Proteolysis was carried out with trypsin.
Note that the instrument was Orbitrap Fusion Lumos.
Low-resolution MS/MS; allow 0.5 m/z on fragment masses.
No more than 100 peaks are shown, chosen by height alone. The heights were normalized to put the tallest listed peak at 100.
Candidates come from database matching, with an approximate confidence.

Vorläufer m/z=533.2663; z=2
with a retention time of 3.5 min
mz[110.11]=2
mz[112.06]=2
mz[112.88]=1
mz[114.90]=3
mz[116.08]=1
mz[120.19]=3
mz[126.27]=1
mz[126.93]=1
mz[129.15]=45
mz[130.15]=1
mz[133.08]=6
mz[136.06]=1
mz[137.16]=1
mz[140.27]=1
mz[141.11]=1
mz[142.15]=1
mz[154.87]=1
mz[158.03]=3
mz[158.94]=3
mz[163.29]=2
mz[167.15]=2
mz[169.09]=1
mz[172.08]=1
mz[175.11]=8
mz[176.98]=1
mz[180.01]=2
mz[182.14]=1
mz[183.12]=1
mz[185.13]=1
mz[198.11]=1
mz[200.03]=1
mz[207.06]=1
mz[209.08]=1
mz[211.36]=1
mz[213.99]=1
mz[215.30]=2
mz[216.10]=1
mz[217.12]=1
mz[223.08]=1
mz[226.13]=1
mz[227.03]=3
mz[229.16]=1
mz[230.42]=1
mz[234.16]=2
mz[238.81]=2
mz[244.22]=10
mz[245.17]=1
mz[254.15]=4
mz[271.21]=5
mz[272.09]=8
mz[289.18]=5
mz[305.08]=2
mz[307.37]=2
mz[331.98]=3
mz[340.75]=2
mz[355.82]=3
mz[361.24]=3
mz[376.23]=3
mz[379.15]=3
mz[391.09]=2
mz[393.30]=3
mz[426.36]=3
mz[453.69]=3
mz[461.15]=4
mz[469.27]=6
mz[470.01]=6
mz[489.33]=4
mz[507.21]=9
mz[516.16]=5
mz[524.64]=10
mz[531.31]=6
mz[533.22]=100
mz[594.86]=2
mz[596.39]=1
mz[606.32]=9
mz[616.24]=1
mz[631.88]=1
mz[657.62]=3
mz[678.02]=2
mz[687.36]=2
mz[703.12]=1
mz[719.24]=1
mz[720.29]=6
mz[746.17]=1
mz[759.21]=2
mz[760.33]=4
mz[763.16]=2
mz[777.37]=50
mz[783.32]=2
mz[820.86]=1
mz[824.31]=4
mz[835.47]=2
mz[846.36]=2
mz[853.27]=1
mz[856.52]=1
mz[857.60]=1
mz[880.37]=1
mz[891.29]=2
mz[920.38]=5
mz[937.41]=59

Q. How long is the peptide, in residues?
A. 9 residues.

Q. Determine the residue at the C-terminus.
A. Arginine, written R.

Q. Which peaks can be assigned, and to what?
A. 175.11 [y1] | 393.30 [y3] | 507.21 [y4] | 606.32 [y5] | 720.29 [y6] | 777.37 [y7] | 937.41 [y8] | 469.27 [y8²⁺] | 289.18 [b2] | 158.03 [y1-NH3] | 229.16 [y2-NH3] | 376.23 [y3-NH3] | 760.33 [y7-NH3] | 920.38 [y8-NH3] | 272.09 [b2-NH3] | 120.19 [imm F]

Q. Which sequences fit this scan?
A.
1. KC(cam)GNVNFAR - 99%

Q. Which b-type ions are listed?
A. b2.

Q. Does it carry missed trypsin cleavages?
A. n = 1; after K1.

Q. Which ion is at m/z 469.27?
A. That peak, m/z 469.27, is y8²⁺: the last 8 residues (CGNVNFAR), charge 2+.

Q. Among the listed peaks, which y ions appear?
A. y1, y3, y4, y5, y6, y7 and y8.